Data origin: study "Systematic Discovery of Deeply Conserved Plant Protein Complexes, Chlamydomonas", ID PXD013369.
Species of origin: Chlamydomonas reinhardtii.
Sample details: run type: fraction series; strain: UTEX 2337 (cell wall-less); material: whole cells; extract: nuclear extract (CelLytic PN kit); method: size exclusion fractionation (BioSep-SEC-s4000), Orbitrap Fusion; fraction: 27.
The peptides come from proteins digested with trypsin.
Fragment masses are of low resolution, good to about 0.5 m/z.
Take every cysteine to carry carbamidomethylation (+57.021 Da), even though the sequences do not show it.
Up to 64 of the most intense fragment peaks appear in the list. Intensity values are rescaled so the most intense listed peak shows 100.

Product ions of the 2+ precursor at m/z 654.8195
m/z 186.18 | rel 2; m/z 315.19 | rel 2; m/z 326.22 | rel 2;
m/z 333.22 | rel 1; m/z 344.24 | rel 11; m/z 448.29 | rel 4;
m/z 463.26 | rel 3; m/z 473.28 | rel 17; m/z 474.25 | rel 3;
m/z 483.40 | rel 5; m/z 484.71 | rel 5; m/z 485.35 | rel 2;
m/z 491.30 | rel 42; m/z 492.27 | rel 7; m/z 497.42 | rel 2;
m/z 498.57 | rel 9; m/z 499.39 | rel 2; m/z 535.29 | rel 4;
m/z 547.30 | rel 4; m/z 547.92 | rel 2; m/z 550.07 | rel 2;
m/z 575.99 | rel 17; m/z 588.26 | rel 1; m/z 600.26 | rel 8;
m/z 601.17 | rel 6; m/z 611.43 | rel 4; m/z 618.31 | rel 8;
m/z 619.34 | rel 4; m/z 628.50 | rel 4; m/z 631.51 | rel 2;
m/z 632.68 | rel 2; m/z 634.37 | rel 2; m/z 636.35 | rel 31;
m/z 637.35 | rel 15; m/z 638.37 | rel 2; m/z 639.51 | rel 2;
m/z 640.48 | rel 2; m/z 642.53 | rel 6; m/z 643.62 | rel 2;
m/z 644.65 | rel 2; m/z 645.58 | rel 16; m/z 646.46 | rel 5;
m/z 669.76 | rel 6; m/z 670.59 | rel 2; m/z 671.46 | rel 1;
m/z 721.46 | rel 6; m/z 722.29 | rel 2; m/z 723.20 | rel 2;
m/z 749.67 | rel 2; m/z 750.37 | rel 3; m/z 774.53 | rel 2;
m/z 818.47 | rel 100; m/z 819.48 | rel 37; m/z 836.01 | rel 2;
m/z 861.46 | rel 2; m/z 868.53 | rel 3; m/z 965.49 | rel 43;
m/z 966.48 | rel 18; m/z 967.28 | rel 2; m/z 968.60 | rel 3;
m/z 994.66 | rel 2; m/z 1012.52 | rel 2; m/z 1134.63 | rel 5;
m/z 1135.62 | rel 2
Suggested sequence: SAGKFPWSGTDR
Conf.: 99%
Mods: none
Formula: C58H85N17O18
Matched intensity: 64%
Backbone bonds with an ion: 9 of 11
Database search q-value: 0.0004
Species: Chlamydomonas reinhardtii
Residues the ladder does not order: G9-D11
Peak assignments:
m/z 326.22: b4-H2O
m/z 344.24: b4
m/z 448.29: y4
m/z 463.26: a5
m/z 473.28: b5-H2O
m/z 483.40: y8(2+)
m/z 491.30: b5
m/z 492.27: b5 iso1
m/z 535.29: y5
m/z 547.30: y9(2+)
m/z 575.99: y10(2+)
m/z 611.43: y11(2+)
m/z 721.46: y6
m/z 722.29: y6 iso1
m/z 818.47: y7
m/z 819.48: y7 iso1
m/z 861.46: b8
m/z 965.49: y8
m/z 966.48: y8 iso1
m/z 1134.63: b11
m/z 1135.62: b11 iso1